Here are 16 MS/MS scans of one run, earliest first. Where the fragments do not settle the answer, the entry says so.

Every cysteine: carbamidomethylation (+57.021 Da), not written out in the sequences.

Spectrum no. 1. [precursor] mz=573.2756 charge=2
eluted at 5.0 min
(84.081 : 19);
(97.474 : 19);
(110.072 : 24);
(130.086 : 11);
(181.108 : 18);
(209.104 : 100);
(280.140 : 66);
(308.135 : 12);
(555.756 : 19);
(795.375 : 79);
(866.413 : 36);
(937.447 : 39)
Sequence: unidentified
Neutral mass: 1144.537 Da

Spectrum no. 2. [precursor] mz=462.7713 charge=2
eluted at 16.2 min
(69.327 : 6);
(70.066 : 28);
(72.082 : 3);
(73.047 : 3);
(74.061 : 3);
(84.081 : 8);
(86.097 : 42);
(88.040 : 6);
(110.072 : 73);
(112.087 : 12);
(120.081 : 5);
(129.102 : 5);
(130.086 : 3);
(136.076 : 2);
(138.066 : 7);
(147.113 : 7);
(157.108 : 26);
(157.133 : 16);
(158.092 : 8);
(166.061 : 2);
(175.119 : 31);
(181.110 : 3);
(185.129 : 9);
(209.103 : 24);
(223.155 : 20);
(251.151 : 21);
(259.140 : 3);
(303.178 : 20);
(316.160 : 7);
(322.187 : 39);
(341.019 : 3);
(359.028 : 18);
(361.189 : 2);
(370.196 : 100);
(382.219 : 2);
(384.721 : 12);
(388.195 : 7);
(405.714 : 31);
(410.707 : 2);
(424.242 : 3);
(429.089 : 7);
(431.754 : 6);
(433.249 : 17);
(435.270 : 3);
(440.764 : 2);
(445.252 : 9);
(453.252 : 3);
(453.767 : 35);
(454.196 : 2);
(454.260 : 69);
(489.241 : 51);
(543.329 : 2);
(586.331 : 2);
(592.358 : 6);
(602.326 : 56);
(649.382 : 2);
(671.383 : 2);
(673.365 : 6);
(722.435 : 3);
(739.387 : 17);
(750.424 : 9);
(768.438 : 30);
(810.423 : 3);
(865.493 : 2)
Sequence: RPGAPLGTR
ID confidence: good
PTMs: none
Neutral mass: 923.528 Da
Fragment assignments: y1 = 175.119; y5 = 543.329; y7 = 671.383; y8 = 768.438; y8²⁺ = 384.721; b4 = 382.219; b6 = 592.358; b7 = 649.382; b8 = 750.424; y1-H2O = 157.108; y1-NH3 = 158.092; y2-NH3 = 259.140; y3-NH3 = 316.160; a8 = 722.435; precursor-H2O²⁺ = 453.767; precursor-NH3²⁺ = 454.260; imm. P = 70.066; imm. T = 74.061; imm. L/I = 86.097; imm. R-NH3 = 112.087
Further peaks fit a co-eluting peptide: IAHLGEQR (2+), giving b2 = 185.129; y2 = 303.178; b3 = 322.187; b4 = 435.270; y4 = 489.241; y5 = 602.326; y6 = 739.387; y7 = 810.423

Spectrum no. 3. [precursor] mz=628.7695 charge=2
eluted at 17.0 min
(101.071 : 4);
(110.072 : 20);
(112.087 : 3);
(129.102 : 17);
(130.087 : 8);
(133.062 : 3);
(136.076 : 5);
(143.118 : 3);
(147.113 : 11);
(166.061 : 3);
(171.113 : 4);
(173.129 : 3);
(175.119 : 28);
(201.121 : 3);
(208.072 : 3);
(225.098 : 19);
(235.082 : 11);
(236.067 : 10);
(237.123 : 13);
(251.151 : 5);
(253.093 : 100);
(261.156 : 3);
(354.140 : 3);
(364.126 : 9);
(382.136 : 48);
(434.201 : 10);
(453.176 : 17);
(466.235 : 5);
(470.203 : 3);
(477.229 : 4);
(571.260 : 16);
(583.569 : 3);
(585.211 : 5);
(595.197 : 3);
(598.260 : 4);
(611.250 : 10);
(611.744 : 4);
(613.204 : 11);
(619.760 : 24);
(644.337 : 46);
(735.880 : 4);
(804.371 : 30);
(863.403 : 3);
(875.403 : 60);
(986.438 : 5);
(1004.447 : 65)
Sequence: none found
Neutral mass: 1255.524 Da

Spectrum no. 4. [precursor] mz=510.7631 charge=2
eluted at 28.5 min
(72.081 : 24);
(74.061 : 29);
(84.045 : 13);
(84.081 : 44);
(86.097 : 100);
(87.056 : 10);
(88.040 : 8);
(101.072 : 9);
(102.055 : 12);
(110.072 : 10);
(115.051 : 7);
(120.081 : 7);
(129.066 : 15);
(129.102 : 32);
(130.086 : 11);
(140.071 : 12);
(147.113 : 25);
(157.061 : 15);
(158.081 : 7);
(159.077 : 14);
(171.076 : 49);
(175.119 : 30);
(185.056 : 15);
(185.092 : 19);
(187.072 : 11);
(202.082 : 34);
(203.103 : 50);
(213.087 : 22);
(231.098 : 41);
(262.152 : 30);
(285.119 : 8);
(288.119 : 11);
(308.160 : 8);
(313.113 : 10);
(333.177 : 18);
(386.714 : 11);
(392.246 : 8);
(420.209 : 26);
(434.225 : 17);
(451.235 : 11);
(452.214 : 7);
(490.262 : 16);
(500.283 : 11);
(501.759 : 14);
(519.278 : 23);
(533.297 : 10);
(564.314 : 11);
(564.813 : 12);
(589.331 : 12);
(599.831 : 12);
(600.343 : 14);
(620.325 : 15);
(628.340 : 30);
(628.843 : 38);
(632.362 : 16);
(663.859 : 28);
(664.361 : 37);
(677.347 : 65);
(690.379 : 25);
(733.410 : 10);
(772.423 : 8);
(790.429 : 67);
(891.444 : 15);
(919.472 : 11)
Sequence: ETLGSVTGEK
ID confidence: firm
PTMs: none
Neutral mass: 1019.512 Da
Fragment assignments: y1 = 147.113; y3 = 333.177; y4 = 434.225; y5 = 533.297; y6 = 620.325; y7 = 677.347; y8 = 790.429; b2 = 231.098; y1-H2O = 129.102; y1-NH3 = 130.086; y8-H2O = 772.423; y8-H2O²⁺ = 386.714; b2-H2O = 213.087; a1 = 102.055; a2 = 203.103; precursor-H2O²⁺ = 501.759; internal TGE = 288.119; imm. V = 72.081; imm. T = 74.061; imm. E-H2O = 84.045; imm. K-NH3 = 84.081; imm. L/I = 86.097

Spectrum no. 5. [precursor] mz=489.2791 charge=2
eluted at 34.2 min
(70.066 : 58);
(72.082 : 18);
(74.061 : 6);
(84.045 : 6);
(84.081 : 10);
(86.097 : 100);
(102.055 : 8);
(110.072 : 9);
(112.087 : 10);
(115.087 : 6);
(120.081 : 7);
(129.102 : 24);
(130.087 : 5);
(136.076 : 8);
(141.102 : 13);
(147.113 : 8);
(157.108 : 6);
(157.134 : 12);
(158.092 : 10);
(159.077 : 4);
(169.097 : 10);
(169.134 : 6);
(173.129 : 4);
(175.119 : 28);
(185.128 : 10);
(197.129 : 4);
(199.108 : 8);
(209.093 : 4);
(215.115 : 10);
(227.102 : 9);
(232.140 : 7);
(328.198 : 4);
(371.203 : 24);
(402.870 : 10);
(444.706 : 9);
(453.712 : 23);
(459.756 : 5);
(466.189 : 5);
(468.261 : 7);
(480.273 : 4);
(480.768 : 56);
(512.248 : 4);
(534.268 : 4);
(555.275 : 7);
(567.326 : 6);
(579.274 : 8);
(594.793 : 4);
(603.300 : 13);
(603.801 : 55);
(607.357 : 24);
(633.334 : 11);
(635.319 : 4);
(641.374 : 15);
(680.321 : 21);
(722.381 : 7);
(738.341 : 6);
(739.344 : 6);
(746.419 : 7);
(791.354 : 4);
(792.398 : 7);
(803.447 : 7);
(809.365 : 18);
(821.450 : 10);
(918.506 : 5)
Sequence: RILDTFGR
ID confidence: speculative
Neutral mass: 976.544 Da
Fragment assignments: y1 = 175.119; y2 = 232.140; y7 = 821.450; b6 = 746.419; b7 = 803.447; y1-H2O = 157.108; y1-NH3 = 158.092; y2-NH3 = 215.115; precursor-H2O²⁺ = 480.273; precursor-NH3²⁺ = 480.768; imm. T = 74.061; imm. L/I = 86.097; imm. R-NH3 = 112.087; imm. F = 120.081

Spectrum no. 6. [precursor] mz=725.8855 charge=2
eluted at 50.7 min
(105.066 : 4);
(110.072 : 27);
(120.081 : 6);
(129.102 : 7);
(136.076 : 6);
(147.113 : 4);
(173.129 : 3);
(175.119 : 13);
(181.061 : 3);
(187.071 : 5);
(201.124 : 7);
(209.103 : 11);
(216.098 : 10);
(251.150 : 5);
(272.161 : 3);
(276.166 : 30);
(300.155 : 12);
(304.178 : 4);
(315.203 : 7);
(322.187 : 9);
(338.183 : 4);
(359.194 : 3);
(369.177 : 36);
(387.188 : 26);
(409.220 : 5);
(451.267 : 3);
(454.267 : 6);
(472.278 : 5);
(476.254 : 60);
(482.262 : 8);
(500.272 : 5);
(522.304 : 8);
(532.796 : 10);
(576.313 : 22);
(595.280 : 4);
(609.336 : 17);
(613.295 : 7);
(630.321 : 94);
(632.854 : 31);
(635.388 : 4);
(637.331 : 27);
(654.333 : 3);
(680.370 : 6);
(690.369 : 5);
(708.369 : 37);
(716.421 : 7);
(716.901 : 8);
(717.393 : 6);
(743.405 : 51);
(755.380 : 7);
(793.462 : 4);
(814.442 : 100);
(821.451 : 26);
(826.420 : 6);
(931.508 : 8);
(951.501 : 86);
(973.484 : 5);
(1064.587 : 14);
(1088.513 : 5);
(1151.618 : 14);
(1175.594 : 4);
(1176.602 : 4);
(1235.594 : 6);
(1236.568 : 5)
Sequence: TVREVSAAIDAYR
ID confidence: tentative
Other contenders: VTADQKKAAESFR (speculative)
Neutral mass: 1449.756 Da
Fragment assignments (first sequence): y1 = 175.119; y2 = 338.183; y3 = 409.220; y5 = 637.331; y6 = 708.369; b2 = 201.124; b7 = 743.405; b8 = 814.442; b12-NH3²⁺ = 630.321; a2 = 173.129; internal AID = 300.155; internal EVSA = 387.188; imm. Y = 136.076
Further peaks fit a co-eluting peptide: SQFDFATAAEAHR (2+), giving b2 = 216.098; y6 = 654.333; y7 = 755.380; y8 = 826.420; y9 = 973.484; y10 = 1088.513

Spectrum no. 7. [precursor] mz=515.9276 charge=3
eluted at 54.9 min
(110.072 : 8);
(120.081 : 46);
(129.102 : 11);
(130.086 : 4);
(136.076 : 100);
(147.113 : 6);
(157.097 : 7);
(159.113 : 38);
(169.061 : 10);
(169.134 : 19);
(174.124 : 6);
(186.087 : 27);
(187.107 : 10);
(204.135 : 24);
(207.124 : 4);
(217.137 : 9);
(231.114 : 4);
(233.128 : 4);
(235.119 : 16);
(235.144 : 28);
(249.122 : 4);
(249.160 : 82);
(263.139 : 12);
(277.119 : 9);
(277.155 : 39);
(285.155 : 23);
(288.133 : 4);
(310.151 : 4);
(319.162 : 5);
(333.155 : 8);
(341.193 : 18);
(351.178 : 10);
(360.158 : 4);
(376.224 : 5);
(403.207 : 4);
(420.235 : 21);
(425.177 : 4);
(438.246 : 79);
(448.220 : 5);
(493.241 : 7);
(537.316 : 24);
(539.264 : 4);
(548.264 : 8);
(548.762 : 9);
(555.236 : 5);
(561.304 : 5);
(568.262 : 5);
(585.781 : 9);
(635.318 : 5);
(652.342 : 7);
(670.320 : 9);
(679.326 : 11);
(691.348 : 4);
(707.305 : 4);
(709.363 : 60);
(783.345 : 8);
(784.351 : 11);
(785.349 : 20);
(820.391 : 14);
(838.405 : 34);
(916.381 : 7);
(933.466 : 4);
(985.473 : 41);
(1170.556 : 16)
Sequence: no confident match
Neutral mass: 1544.761 Da

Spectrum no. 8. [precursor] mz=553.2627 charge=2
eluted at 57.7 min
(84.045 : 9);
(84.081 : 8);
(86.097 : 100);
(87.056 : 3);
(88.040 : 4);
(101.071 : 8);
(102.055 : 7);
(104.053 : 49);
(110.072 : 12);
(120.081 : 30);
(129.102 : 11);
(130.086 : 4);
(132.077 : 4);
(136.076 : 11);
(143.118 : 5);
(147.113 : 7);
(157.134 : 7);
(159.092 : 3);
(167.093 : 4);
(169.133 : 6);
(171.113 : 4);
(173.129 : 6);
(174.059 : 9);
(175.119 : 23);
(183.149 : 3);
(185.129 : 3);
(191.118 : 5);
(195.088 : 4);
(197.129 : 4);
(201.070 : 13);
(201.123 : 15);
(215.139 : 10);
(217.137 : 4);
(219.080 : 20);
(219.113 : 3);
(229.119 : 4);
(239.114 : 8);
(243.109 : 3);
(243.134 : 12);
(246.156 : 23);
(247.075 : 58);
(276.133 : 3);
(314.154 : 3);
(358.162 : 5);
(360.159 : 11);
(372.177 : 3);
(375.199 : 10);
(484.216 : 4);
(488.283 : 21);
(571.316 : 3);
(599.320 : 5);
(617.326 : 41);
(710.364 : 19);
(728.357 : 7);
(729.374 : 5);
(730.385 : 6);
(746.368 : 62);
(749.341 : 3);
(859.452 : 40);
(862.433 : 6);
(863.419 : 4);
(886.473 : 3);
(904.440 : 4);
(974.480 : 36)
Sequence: DPFEELAER
ID confidence: fair
Neutral mass: 1104.511 Da
Fragment assignments: y1 = 175.119; y3 = 375.199; y4 = 488.283; y5 = 617.326; y6 = 746.368; b3 = 360.159; y5-H2O = 599.320; y6-H2O = 728.357; a1 = 88.040; internal EEL = 372.177; imm. E-H2O = 84.045; imm. L/I = 86.097; imm. E = 102.055; imm. F = 120.081

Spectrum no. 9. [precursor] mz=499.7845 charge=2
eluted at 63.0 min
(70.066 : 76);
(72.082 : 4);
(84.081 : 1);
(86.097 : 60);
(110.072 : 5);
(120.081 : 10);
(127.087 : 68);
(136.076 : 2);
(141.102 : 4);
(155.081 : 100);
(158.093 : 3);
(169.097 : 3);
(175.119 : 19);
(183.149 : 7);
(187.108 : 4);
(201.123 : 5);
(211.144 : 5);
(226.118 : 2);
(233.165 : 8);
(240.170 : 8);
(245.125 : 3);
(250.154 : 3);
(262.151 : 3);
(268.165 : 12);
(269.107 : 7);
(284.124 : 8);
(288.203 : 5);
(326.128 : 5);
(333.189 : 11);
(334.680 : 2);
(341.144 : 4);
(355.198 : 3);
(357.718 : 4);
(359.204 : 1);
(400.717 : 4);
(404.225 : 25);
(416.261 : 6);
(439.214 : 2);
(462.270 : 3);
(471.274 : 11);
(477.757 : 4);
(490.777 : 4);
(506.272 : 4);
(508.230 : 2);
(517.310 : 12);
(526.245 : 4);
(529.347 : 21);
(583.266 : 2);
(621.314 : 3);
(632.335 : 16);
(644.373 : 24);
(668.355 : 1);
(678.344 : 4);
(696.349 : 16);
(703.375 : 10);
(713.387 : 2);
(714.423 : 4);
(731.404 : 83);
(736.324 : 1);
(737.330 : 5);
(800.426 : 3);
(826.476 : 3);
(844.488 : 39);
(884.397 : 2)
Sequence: none found
Neutral mass: 997.554 Da
Some peaks fit a peptide that may have been co-isolated: MHGISLGPADLAASR (3+), giving y1 = 175.119; y2 = 262.151; b2 = 269.107; b3 = 326.128; y3 = 333.189; y4 = 404.225; b4 = 439.214; y5 = 517.310; b5 = 526.245; y6 = 632.335; b7 = 696.349; y7 = 703.375; y8 = 800.426

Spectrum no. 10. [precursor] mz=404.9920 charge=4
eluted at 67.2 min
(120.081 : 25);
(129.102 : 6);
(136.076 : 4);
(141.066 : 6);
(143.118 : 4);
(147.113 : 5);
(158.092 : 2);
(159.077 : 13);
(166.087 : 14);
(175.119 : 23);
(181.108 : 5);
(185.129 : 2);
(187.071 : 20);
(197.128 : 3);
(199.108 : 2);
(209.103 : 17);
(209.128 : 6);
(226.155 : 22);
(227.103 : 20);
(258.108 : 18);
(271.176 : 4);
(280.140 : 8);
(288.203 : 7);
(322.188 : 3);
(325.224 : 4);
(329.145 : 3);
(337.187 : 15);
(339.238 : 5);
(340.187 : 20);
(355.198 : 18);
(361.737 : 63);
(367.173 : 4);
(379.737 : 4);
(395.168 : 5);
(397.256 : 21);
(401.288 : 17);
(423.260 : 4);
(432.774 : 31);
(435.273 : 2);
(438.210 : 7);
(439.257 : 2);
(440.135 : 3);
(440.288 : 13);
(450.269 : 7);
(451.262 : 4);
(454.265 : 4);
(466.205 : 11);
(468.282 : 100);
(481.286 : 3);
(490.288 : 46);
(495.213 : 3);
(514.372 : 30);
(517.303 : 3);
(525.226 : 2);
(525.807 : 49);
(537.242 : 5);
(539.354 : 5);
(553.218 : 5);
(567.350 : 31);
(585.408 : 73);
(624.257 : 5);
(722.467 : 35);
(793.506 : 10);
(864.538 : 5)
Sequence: unidentified
Neutral mass: 1615.939 Da

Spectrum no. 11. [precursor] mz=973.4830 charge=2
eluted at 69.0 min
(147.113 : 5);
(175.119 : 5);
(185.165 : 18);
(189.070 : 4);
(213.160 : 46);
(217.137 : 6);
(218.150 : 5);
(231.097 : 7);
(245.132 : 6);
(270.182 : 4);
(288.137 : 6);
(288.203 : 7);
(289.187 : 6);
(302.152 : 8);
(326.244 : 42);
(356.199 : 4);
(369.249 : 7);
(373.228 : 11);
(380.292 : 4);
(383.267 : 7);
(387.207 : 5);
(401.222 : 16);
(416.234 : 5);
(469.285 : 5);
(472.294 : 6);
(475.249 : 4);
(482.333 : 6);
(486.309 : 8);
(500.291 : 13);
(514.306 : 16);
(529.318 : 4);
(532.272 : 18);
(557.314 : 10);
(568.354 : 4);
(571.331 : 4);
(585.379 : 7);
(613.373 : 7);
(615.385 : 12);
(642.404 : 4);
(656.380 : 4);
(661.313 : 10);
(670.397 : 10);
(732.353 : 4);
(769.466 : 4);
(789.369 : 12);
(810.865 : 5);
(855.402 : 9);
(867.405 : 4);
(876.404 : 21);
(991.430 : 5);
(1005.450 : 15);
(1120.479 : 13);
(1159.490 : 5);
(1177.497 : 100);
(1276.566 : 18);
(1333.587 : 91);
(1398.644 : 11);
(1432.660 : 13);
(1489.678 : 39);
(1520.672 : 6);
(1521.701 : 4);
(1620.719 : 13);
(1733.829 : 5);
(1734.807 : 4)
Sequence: no confident match
Neutral mass: 1944.951 Da

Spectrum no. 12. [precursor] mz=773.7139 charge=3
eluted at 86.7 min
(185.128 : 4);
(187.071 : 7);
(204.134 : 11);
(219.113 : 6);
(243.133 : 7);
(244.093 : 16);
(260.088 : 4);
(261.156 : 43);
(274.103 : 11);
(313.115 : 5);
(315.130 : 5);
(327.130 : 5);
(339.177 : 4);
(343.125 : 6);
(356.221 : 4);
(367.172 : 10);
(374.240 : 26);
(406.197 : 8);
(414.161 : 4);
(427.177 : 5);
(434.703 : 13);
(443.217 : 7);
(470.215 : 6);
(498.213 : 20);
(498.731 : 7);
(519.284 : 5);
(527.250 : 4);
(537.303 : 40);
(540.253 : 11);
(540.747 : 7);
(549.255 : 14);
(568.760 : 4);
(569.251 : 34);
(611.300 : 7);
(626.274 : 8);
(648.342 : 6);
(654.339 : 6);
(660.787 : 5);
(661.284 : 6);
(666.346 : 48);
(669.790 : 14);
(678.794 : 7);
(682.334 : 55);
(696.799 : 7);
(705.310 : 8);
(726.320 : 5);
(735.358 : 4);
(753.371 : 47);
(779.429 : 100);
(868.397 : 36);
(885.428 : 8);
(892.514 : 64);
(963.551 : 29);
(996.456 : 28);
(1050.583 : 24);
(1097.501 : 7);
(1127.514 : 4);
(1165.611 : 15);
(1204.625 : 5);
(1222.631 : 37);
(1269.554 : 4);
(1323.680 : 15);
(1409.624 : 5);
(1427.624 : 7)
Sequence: none found
Neutral mass: 2318.120 Da

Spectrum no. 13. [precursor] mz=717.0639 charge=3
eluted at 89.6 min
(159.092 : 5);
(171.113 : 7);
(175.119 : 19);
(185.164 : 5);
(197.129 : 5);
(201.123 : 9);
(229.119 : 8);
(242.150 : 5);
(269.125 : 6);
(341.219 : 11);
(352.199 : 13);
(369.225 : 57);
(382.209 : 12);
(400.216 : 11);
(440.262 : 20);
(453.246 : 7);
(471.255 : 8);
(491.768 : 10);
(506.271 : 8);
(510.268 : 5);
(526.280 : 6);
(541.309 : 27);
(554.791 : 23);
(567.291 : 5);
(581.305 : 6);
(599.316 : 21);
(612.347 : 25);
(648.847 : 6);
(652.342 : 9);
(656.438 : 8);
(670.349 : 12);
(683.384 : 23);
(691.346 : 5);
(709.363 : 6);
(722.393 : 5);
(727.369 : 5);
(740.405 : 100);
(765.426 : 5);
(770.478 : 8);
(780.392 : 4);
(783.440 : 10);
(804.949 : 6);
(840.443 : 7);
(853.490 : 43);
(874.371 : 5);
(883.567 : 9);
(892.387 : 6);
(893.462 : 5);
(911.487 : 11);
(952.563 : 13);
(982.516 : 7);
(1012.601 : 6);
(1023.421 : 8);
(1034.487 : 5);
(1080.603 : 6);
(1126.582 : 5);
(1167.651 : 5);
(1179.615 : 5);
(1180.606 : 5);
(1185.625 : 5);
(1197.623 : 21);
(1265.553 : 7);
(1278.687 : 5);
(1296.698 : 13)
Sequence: no peptide assigned
Neutral mass: 2148.170 Da

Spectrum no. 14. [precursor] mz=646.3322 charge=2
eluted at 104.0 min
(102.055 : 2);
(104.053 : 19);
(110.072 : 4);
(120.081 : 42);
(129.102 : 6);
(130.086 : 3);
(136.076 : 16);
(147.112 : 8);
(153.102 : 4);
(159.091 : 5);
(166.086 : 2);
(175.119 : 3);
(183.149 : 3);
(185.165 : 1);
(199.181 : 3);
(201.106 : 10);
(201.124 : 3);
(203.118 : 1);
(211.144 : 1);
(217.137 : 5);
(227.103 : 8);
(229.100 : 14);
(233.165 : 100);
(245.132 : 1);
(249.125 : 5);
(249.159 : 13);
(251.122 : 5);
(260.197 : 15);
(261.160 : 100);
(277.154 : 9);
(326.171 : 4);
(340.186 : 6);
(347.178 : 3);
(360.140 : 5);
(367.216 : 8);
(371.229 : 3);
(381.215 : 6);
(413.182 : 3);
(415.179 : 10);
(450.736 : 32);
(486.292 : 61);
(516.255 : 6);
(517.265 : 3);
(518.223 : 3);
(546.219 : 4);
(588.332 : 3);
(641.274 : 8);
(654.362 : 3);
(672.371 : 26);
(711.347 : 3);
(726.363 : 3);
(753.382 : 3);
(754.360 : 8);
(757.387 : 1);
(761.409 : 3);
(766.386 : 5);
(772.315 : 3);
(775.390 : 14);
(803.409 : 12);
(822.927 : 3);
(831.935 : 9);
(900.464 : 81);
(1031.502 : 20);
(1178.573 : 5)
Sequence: no reliable match
Neutral mass: 1290.650 Da

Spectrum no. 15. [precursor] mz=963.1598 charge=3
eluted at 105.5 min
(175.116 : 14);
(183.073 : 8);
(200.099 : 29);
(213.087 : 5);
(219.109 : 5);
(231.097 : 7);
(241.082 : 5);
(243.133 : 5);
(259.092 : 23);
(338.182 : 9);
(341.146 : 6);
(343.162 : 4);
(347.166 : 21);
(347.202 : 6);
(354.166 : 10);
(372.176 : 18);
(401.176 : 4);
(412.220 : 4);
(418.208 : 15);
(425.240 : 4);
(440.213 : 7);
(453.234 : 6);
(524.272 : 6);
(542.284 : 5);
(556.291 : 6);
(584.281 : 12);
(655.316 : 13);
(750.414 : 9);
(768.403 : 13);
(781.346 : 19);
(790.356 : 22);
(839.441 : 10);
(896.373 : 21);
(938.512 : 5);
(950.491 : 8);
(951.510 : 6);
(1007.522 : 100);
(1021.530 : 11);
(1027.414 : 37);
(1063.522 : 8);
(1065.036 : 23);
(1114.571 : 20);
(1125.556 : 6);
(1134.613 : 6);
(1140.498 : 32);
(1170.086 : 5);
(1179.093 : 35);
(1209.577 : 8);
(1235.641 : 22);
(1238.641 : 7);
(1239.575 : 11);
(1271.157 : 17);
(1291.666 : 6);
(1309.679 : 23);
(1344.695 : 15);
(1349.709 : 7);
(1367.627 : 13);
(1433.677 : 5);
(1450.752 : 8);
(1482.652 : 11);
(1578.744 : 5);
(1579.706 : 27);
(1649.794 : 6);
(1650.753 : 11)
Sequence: none found
Neutral mass: 2886.458 Da
Some peaks fit a peptide that may have been co-isolated: ATSTLTSQLAAFEETVVR (2+), giving y8 = 950.491; y9 = 1021.530; y10 = 1134.613; y12 = 1349.709; y13 = 1450.752

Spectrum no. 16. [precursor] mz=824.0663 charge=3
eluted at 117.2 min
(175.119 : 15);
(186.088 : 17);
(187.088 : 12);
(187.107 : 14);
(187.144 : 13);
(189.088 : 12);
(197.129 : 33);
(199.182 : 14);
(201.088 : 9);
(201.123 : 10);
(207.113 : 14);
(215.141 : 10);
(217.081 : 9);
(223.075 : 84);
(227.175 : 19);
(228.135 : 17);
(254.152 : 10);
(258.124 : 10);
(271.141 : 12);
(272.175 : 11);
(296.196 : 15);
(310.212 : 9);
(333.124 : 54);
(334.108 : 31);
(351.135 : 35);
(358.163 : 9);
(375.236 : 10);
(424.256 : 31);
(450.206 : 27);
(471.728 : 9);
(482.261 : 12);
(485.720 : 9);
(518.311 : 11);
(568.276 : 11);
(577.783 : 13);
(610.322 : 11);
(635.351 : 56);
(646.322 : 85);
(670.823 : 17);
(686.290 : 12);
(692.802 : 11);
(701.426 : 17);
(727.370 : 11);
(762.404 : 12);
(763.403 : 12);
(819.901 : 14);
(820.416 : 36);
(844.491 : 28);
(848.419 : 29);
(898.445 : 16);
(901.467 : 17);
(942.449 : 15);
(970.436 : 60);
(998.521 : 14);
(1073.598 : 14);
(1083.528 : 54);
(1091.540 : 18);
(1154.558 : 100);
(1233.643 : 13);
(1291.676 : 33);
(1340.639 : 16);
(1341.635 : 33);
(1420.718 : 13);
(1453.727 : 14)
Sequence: DANTHFGGGILAWLNAGQPVVEGM(ox)
ID confidence: good
PTMs: oxidation on M24
Neutral mass: 2469.177 Da
Fragment assignments: y2 = 223.075; b6 = 686.290; b10 = 970.436; b10²⁺ = 485.720; b11 = 1083.528; b12 = 1154.558; b12²⁺ = 577.783; b13 = 1340.639; b13²⁺ = 670.823; b14 = 1453.727; b14²⁺ = 727.370; b16²⁺ = 819.901; b17²⁺ = 848.419; y3-H2O = 334.108; a10 = 942.449; internal GGI = 228.135; internal PVV = 296.196; internal QPVV = 424.256; internal PVVEG = 482.261

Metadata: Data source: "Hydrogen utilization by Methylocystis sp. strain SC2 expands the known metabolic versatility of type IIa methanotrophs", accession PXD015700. The specimen is from Methylocystis hydrogenophila. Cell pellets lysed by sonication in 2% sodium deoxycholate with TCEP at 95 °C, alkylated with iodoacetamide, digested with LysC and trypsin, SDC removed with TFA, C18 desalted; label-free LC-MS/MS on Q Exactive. Sample conditions: strain: SC2; material: cells. Digested with trypsin. Measured on Q Exactive.